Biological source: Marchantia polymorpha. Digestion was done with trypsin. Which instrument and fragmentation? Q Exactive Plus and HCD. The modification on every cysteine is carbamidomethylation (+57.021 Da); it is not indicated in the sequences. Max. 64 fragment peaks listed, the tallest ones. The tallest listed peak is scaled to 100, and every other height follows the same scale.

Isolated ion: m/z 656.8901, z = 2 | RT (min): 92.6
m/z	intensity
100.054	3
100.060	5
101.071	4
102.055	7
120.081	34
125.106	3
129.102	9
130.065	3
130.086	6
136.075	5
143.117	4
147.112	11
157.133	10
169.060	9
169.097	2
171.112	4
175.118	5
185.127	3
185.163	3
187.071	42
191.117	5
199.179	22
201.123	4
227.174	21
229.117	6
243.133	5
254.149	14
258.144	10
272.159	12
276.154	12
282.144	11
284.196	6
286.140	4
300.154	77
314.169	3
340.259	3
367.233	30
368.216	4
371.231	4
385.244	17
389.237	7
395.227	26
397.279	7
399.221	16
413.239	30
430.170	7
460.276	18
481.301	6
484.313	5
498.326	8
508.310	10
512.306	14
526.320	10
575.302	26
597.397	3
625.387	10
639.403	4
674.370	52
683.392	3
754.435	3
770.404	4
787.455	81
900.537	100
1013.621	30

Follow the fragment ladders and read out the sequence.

Precursor at m/z 656.8901 and 2+, hence neutral mass 1311.766 Da.

y series from the C-terminal end, starting value H2O + H+ (19.018):
y1 147.112: +128.094 = K
y2 276.154: +129.042 = E
y3 389.237: +113.083 = L/I
y4 460.276: +71.039 = A
y5 575.302: +115.026 = D
y6 674.370: +99.068 = V
y7 787.455: +113.085 = L/I
y8 900.537: +113.082 = L/I
y9 1013.621: +113.084 = L/I
The whole peptide (MH+) lies 299.15 above the last y ion, matching tentatively L/I + W, order unknown

The b series is read from the N-terminus and starts from a proton (1.007):
b? 187.071: +186.064 = tentatively W, or A + D, or E + G, order unknown
b? 300.154: +113.083 = L/I
b? 413.239: +113.085 = L/I
b? 526.320: +113.081 = L/I
b? 639.403: +113.083 = L/I

That gives (186.064 Da)LLLLVDALEK; these steps do not settle the rest. L stands for leucine or isoleucine, which have the same mass.

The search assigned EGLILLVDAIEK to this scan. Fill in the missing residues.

The gap of 186.064 is EG, calculated 186.064.
The peptide's calculated mass is 1311.765 Da.

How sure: 99%
Peaks accounted for: 147.112 is y_1, 276.154 is y_2, 389.237 is y_3, 460.276 is y_4, 575.302 is y_5, 674.370 is y_6, 787.455 is y_7, 900.537 is y_8, 1013.621 is y_9, 187.071 is b_2, 300.154 is b_3, 413.239 is b_4, 526.320 is b_5, 639.403 is b_6, 129.102 is y_1-H2O, 130.086 is y_1-NH3, 258.144 is y_2-H2O, 371.231 is y_3-H2O, 169.060 is b_2-H2O, 282.144 is b_3-H2O, 395.227 is b_4-H2O, 508.310 is b_5-H2O, 102.055 is a_1, 272.159 is a_3, 385.244 is a_4, 498.326 is a_5, 143.117 is GL-CO internal, 157.133 is AI-CO internal, 171.112 is GL internal, 185.127 is AI internal, 199.179 is LI-CO internal, 227.174 is LI internal, 243.133 is IE internal, 284.196 is GLI internal, 286.140 is VDA internal, 314.169 is AIE internal, 340.259 is LIL internal, 397.279 is GLIL internal, 399.221 is LVDA internal